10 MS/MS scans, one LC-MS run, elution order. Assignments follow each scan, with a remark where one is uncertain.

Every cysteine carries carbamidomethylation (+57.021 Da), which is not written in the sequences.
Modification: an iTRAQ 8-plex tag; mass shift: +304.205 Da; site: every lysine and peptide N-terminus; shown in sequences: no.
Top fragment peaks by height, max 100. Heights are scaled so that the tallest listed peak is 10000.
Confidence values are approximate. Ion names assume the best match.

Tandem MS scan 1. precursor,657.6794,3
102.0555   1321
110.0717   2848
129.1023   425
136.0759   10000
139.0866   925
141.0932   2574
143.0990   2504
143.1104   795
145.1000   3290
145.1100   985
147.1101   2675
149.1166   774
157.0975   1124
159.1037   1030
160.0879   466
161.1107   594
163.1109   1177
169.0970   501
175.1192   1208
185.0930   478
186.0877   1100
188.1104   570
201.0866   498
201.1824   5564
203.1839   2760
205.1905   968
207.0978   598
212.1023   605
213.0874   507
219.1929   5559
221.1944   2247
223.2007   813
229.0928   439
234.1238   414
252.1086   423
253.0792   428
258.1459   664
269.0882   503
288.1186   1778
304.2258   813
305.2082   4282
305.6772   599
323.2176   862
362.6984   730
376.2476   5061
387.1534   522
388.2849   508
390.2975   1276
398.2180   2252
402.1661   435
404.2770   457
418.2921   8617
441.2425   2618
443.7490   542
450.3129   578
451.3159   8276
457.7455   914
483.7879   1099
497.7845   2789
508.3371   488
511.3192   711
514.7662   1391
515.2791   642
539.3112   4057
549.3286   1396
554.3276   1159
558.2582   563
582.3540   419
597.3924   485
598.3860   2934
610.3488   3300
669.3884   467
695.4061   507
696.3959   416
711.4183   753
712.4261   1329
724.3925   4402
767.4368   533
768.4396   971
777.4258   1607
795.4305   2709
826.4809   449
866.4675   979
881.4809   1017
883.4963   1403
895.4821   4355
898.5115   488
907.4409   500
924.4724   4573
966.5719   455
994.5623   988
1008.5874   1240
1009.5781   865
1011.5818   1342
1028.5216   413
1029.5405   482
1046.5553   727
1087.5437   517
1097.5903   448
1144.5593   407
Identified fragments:
mz,ion
451.3159,y1 +K
598.3860,y2 +F
712.4261,y3 +N
826.4809,y4 +N
883.4963,y5 +G
1046.5553,y6 +Y
376.2476,b1 +A
539.3112,b2 +Y
610.3488,b3 +A
724.3925,b4 +N
795.4305,b5 +A
924.4724,b6 +E
1087.5437,b7 +Y
1144.5593,b8 +G
695.4061,y3-NH3
866.4675,y5-NH3
1029.5405,y6-NH3
777.4258,b5-H2O
907.4409,b6-NH3
511.3192,a2
582.3540,a3
696.3959,a4
767.4368,a5
102.0555,immonium E
136.0759,immonium Y
768.4396,a5 M+1
Shortlist:
- AYANAEYGNNFK selected as M+1 (prob. 0.99)
Chemical formula: C75[13C]14H132N22[15N]2O26
Matched intensity: 37%
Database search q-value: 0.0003
From protein: Beta-1,3-glucan binding protein (C7M84_011250, A0A423T1V1)
Species: Penaeus vannamei
Observed mass: 1970.016 Da (M+1 peak)

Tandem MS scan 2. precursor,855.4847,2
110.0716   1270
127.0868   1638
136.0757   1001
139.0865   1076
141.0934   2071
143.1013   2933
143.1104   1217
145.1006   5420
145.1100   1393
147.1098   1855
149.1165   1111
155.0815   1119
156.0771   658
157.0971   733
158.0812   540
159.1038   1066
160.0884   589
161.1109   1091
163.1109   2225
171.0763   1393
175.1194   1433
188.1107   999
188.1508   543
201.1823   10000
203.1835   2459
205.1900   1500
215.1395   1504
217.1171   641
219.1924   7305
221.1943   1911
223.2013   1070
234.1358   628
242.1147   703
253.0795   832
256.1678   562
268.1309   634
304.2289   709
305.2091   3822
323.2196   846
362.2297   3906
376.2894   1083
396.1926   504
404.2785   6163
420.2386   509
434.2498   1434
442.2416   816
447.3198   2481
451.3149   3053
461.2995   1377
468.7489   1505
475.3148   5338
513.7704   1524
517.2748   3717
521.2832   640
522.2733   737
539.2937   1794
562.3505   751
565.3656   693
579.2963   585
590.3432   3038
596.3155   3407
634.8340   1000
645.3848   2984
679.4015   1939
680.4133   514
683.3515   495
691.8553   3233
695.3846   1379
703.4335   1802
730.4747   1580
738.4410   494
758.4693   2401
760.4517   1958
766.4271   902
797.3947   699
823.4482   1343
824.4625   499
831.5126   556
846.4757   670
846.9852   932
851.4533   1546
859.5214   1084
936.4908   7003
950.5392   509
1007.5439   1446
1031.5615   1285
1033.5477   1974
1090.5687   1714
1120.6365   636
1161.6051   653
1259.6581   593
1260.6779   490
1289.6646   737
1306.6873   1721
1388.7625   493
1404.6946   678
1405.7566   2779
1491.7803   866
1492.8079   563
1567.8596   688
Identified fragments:
mz,ion
451.3149,y1 +K
565.3656,y2 +N
679.4015,y3 +N
851.4533,y5 +GD
950.5392,y6 +V
1007.5439,y7 +G
1120.6365,y8 +L
1306.6873,y10 +GQ[Deamidated]
404.2785,b1 +V
461.2995,b2 +G
590.3432,b3 +Q[Deamidated]
703.4335,b4 +L
760.4517,b5 +G
859.5214,b6 +V
1031.5615,b8 +GD
1259.6581,b10 +NN
1289.6646,y10-NH3
376.2894,a1
562.3505,a3
846.4757,p-H2O^2
846.9852,p-NH3^2
Shortlist:
- VGQ[Deamidated]LGVGDNNK (prob. 0.99)
Chemical formula: C59[13C]14H124N20[15N]2O24
Mass error: -1.2 ppm
Matched intensity: 20%
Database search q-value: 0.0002
Observed mass: 1708.955 Da

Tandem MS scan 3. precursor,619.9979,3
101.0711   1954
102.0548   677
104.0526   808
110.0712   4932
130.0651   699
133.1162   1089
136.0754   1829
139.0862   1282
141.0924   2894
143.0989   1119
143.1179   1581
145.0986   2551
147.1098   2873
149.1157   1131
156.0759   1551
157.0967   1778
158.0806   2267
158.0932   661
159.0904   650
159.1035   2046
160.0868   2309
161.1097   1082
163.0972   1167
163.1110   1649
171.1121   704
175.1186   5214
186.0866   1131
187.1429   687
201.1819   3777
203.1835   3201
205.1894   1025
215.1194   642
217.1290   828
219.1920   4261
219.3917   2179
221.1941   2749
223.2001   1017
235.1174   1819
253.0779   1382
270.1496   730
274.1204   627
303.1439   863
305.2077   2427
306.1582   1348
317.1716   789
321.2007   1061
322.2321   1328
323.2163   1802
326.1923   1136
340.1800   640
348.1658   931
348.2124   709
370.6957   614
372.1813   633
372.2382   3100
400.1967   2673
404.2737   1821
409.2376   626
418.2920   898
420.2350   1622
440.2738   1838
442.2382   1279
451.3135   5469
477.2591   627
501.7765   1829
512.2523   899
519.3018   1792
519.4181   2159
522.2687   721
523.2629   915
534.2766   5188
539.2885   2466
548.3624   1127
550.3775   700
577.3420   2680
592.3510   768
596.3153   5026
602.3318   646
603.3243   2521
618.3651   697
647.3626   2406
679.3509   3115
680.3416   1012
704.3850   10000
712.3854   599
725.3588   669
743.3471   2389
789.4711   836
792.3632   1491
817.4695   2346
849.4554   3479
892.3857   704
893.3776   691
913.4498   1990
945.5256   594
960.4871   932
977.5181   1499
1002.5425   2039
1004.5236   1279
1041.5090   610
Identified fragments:
mz,ion
175.1186,y1 +R
442.2382,y4 +P[Oxidation]GP
539.2885,y5 +P
270.1496,y5^2
596.3153,y6 +G
743.3471,y7 +M[Oxidation]
372.1813,y7^2
913.4498,y9 +GI
1041.5090,y10 +Q
420.2350,b1 +D
477.2591,b2 +G
534.2766,b3 +G
647.3626,b4 +I
704.3850,b5 +G
817.4695,b6 +I
945.5256,b7 +Q
1002.5425,b8 +G
158.0932,y1-NH3
522.2687,y5-NH3
679.3509,y7-CH4SO
340.1800,y7-CH4SO^2
849.4554,y9-CH4SO
789.4711,a6
101.0711,immonium Q
104.0526,immonium M
Shortlist:
- DGGIGIQGIM[Oxidation]GPP[Oxidation]GPR (prob. 0.70)
Observed mass: 1856.972 Da

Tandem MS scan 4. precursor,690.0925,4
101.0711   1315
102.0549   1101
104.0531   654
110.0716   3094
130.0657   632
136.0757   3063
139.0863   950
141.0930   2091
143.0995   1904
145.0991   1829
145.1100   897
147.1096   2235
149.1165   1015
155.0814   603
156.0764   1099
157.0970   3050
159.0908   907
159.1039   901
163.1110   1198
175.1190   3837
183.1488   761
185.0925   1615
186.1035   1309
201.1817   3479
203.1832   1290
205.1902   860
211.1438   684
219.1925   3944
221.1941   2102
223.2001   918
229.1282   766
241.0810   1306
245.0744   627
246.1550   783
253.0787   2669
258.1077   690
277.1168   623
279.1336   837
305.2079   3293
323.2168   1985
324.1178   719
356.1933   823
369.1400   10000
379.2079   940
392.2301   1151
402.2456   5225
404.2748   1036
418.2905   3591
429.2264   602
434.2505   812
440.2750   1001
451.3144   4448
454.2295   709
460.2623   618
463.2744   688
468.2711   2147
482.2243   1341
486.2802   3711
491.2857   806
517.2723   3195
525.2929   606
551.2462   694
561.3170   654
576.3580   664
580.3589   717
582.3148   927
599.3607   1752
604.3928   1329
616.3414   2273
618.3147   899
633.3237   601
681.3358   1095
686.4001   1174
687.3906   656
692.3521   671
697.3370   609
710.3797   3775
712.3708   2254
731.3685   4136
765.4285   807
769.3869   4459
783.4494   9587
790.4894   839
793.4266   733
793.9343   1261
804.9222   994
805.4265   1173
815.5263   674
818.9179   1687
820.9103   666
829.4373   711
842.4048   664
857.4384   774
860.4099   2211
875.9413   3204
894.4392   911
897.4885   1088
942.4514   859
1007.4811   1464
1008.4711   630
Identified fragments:
mz,ion
175.1190,y1 +R
246.1550,y2 +A
402.2456,y4 +GV
517.2723,y5 +D
616.3414,y6 +V
731.3685,y7 +D
860.4099,y8 +E
1007.4811,y9 +F
468.2711,b1 +Y
525.2929,b2 +G
582.3148,b3 +G
710.3797,b4 +Q
857.4384,b5 +F
712.3708,b10^2
769.3869,b11^2 +N
818.9179,b12^2 +V
875.9413,b13^2 +N
229.1282,y2-NH3
842.4048,y8-H2O
942.4514,y17-NH3^2
440.2750,a1
681.3358,int. PSRPD[Methyl]N
101.0711,immonium Q
102.0549,immonium E
136.0757,immonium Y
Shortlist:
- YGGQFPSRPD[Methyl]NVNFEDVDGVAR (prob. 0.70)
- YGGQFPSR[Methyl]PDNVNFEDVDGVAR (prob. 0.20)
Observed mass: 2756.341 Da

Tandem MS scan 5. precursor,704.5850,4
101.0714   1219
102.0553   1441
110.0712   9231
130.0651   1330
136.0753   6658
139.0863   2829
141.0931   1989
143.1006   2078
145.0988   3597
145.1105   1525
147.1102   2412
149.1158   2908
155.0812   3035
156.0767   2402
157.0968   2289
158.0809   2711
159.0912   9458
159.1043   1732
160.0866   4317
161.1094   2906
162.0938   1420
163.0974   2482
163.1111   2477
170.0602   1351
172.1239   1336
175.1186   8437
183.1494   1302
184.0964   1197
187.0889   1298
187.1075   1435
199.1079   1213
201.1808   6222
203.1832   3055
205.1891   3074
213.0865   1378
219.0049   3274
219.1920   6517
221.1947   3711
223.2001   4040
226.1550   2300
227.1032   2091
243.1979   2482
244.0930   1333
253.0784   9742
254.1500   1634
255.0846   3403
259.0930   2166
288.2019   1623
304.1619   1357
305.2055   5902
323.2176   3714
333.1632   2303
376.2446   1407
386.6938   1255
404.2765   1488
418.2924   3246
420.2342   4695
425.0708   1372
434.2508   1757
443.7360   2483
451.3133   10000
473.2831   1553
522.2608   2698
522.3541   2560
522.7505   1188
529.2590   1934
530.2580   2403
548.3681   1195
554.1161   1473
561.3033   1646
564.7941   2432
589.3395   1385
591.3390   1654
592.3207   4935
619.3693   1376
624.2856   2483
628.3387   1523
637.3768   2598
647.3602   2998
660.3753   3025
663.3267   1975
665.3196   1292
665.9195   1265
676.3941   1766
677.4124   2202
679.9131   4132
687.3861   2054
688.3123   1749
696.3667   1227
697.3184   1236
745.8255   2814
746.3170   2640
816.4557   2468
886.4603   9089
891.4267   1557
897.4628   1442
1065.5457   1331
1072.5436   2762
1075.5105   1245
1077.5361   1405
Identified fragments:
mz,ion
175.1186,y1 +R
561.3033,y5
660.3753,y6 +V
886.4603,y8 +PE
443.7360,y8^2
1072.5436,y9 +W
420.2342,b1 +N[Deamidated]
386.6938,b4^2 +HNT
624.2856,b9^2
688.3123,b10^2 +Q
745.8255,b11^2 +D
254.1500,int. PGV
101.0714,immonium Q
102.0553,immonium E
110.0712,immonium H
159.0912,immonium W
Shortlist:
- N[Deamidated]HNTMGTADQDPGVWPEVGEISR (prob. 0.90)
Chemical formula: C112[13C]7H183N34[15N]O42S
Mass error: -2.7 ppm
Matched intensity: 23%
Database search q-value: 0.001
From protein: Alpha glucosidase (C7M84_017722, A0A423SJF6)
Species: Penaeus vannamei
Observed mass: 2814.311 Da

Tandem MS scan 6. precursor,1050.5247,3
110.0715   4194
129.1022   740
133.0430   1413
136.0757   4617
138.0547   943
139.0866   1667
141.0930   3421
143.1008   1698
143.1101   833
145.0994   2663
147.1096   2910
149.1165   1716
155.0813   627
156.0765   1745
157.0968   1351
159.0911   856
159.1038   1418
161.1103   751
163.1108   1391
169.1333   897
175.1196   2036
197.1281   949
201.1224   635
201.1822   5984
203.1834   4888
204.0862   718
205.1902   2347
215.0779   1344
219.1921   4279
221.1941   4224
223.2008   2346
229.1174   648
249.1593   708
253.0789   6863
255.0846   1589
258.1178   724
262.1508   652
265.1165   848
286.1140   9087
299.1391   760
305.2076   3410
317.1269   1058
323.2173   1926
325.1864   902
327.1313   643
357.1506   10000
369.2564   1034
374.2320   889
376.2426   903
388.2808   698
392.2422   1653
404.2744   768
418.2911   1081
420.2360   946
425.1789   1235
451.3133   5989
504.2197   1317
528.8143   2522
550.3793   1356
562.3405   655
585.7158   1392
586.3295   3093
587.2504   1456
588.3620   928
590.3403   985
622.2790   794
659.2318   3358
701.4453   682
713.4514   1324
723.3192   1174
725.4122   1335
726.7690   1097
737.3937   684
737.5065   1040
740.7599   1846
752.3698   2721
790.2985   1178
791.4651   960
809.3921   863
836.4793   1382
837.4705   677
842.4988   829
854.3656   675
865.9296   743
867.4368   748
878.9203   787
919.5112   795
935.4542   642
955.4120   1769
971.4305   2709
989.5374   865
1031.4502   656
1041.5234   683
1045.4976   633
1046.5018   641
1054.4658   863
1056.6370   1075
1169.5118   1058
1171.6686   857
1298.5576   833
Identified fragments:
mz,ion
451.3133,y1 +K
550.3793,y2 +V
713.4514,y3 +Y
842.4988,y4 +E
737.5065,b1 +K
369.2564,b1^2
1056.6370,b4 +FGN[Deamidated]
528.8143,b4^2
1171.6686,b5 +N[Deamidated]
586.3295,b5^2
1045.4976,b14^2
133.0430,immonium C(cam)
136.0757,immonium Y
Shortlist:
- KFGN[Deamidated]N[Deamidated]GCNGGLMDNAFEYVK (prob. 0.55)
Observed mass: 3148.552 Da

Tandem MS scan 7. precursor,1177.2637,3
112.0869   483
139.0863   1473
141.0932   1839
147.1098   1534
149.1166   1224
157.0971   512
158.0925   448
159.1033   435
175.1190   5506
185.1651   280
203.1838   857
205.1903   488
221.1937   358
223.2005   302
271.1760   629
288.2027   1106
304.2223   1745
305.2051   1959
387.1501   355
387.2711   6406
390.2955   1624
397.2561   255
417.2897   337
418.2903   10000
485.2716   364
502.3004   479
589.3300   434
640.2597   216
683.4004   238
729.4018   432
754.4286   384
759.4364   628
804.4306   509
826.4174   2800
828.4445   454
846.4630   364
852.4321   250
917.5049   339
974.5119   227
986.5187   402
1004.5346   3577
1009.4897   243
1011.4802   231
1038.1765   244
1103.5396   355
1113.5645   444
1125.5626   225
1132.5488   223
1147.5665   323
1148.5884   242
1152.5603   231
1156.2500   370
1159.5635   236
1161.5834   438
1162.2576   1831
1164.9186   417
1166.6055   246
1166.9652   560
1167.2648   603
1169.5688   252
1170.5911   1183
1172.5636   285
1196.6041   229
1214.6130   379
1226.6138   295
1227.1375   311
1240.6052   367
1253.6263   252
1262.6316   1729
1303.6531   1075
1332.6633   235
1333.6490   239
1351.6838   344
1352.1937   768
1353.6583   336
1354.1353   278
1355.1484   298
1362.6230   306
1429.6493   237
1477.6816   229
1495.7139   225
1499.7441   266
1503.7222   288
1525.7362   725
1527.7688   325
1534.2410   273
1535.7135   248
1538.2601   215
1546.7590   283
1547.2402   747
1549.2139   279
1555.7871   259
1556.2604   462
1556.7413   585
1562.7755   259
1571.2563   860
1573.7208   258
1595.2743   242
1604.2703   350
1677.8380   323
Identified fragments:
mz,ion
175.1190,y1 +R
288.2027,y2 +L
387.2711,y3 +V
502.3004,y4 +D
589.3300,y5 +S
759.4364,y7 +GI
846.4630,y8 +S
917.5049,y9 +A
1004.5346,y10 +S
1303.6531,y13 +PSD
1351.6838,y27^2
1556.7413,y31^2
1113.5645,b8
1170.5911,b9 +G
158.0925,y1-NH3
271.1760,y2-NH3
485.2716,y4-NH3
986.5187,y10-H2O
1499.7441,y15-NH3
1253.6263,b10-H2O
1333.6490,b24-H2O^2
157.0971,int. VG
387.1501,int. PSDS
112.0869,immonium R-NH3
1352.1937,y27^2 M+1
Shortlist:
- LPSSDVSVGTTVTPTGWGRPSDSASGISDVLR + an aluminium ion in place of three protons (+23.958 Da) (site open) (prob. 0.40)
Observed mass: 3528.769 Da

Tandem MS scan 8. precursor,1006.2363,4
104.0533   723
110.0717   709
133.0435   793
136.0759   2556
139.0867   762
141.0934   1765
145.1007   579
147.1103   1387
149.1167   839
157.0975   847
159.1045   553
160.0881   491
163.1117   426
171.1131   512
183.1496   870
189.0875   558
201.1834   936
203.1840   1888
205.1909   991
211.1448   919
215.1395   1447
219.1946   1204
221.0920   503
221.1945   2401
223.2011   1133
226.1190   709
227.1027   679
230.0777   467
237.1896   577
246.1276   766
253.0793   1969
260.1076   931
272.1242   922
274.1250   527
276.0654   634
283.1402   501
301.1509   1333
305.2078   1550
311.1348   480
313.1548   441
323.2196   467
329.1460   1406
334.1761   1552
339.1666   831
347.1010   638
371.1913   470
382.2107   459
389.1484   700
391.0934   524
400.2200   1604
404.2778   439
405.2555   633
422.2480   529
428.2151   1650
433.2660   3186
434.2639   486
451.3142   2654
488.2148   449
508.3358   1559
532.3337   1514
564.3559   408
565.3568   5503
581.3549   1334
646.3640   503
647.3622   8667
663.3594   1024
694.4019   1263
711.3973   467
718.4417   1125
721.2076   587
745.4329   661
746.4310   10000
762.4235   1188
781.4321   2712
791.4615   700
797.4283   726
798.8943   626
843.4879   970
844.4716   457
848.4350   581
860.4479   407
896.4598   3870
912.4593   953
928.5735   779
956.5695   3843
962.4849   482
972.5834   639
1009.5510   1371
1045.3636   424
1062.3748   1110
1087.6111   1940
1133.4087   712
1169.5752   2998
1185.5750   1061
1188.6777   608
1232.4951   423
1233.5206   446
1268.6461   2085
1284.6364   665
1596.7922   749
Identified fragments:
mz,ion
451.3142,y1 +K
508.3358,y2 +G
565.3568,y3 +G
694.4019,y4 +E
781.4321,y5 +S
896.4598,y6 +D
1009.5510,y7 +I
1169.5752,y8 +C
1268.6461,y9 +V
1596.7922,y13
798.8943,y13^2
848.4350,y14^2 +V
433.2660,b1 +Q
532.3337,b2 +V
647.3622,b3 +D
746.4310,b4 +V
843.4879,b5 +P
956.5695,b6 +I
382.2107,y5-H2O^2
718.4417,a4
928.5735,a6
157.0975,int. VG
171.1131,int. AV
183.1496,int. PI-CO
211.1448,int. PI
221.0920,int. YG
230.0777,int. ND
260.1076,int. VC
272.1242,int. VGN[Deamidated]
276.0654,int. DC
329.1460,int. VGN[Deamidated]G
334.1761,int. AVY
347.1010,int. CDA
371.1913,int. N[Deamidated]GVV
389.1484,int. CID
391.0934,int. DDC
488.2148,int. VCID
104.0533,immonium M
133.0435,immonium C(cam)
136.0759,immonium Y
Shortlist:
- QVDVPIM[Oxidation]TNDDCDAVYGIVGN[Deamidated]GVVCIDSEGGK (prob. 0.85)
Chemical formula: C155[13C]14H273N43[15N]2O61S3
Mass error: -1.4 ppm
Matched intensity: 58%
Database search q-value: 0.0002
From protein: Chymotrypsin BII (P36178)
Species: Penaeus vannamei
Observed mass: 4020.916 Da

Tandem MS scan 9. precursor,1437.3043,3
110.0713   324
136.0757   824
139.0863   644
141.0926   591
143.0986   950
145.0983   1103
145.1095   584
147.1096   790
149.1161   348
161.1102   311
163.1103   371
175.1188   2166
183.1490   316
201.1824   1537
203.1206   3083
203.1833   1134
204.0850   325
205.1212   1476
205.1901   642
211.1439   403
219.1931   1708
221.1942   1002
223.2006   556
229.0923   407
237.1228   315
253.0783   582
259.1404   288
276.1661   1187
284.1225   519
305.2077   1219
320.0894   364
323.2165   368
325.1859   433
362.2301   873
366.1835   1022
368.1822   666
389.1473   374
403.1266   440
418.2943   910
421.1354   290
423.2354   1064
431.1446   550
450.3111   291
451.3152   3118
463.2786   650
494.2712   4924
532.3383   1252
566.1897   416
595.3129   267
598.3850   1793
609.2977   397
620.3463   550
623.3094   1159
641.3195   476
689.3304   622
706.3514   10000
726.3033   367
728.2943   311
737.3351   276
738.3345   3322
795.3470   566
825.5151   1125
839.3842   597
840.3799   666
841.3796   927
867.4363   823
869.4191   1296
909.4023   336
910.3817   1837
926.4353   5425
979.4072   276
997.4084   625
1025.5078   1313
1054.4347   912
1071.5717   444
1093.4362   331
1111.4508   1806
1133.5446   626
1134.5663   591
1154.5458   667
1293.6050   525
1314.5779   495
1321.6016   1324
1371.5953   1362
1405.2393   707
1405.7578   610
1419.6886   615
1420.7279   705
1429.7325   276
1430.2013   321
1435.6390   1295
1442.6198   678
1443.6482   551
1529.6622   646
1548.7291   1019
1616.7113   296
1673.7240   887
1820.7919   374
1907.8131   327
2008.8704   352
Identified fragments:
mz,ion
175.1188,y1 +R
276.1661,y2 +T
423.2354,y3 +F
494.2712,y4 +A
609.2977,y5 +D
706.3514,y6 +P
869.4191,y7 +Y
926.4353,y8 +G
1025.5078,y9 +V
1154.5458,y10 +E
1314.5779,y11 +C
1371.5953,y12 +G
1442.6198,y13 +A
1529.6622,y14 +S
1616.7113,y15 +S
1673.7240,y16 +G
1820.7919,y17 +F
1907.8131,y18 +S
2008.8704,y19 +T
362.2301,b1 +G
463.2786,b2 +T
623.3094,b3 +C
738.3345,b4 +N[Deamidated]
795.3470,b5 +G
910.3817,b6 +D
997.4084,b7 +S
1054.4347,b8 +G
1111.4508,b9 +G
1321.6016,b11 +PL
1435.6390,b12 +N
1548.7291,b13 +L
259.1404,y2-NH3
689.3304,y6-NH3
909.4023,y8-NH3
979.4072,b7-H2O
1093.4362,b9-H2O
595.3129,a3
1293.6050,a11
183.1490,int. PL-CO
211.1439,int. PL
284.1225,int. PDA
320.0894,int. N[Deamidated]GM[Oxidation]
325.1859,int. PLN
389.1473,int. CEV
421.1354,int. N[Deamidated]GM[Oxidation]T
136.0757,immonium Y
Shortlist:
- GTCN[Deamidated]GDSGGPLNLN[Deamidated]GM[Oxidation]TYGITSFGSSAGCEVGYPDAFTR (prob. 0.50)
- GTCN[Deamidated]GDSGGPLNLNGM[Oxidation]TYGITSFGSSAGCEVGYPDAFTR selected as M+1 (prob. 0.50)
From protein: Chymotrypsin BII (P36178)
Species: Penaeus vannamei
Observed mass: 4308.891 Da

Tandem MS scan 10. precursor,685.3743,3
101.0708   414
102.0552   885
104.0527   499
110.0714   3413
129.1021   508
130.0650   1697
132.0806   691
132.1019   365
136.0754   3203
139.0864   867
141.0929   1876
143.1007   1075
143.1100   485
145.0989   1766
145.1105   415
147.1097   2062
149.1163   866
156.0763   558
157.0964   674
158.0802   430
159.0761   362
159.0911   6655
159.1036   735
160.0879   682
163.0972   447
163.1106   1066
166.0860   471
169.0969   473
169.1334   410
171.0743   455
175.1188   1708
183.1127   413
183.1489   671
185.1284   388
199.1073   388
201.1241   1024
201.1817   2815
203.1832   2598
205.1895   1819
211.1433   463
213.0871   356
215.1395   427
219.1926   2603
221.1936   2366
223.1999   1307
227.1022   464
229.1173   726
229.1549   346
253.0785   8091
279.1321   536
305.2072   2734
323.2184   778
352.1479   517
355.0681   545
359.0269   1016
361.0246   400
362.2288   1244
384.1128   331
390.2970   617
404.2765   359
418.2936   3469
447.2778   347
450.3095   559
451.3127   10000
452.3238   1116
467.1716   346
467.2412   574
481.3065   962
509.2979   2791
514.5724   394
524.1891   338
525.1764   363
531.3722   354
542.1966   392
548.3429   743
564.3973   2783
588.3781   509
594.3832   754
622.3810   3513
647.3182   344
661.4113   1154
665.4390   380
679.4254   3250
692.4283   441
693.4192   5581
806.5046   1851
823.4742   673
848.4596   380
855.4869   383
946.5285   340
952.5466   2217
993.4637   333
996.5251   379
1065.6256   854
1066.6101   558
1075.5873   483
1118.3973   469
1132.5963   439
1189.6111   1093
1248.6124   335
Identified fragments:
mz,ion
451.3127,y1 +K
564.3973,y2 +L
679.4254,y3 +D
1248.6124,y8
362.2288,b1 +G
509.2979,b2 +F
622.3810,b3 +L
693.4192,b4 +A
806.5046,b5 +I
1132.5963,b8 +N[Ammonia-loss]ND
1189.6111,b9 +G
661.4113,y3-H2O
481.3065,a2
594.3832,a3
384.1128,int. N[Ammonia-loss]NDG
159.0911,immonium W
Shortlist:
- GFLAIN[Ammonia-loss]NDGWDLK (prob. 0.35)
- GFLAINN[Ammonia-loss]DGWDLK (prob. 0.35)
Observed mass: 2053.101 Da

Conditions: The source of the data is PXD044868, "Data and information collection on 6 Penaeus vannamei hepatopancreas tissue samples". Sample species: Penaeus vannamei. The sample: material: hepatopancreas; treatment: white spot syndrome virus infection; time: 12 h post infection. The proteins underwent trypsin digestion. MS used: Q Exactive HF.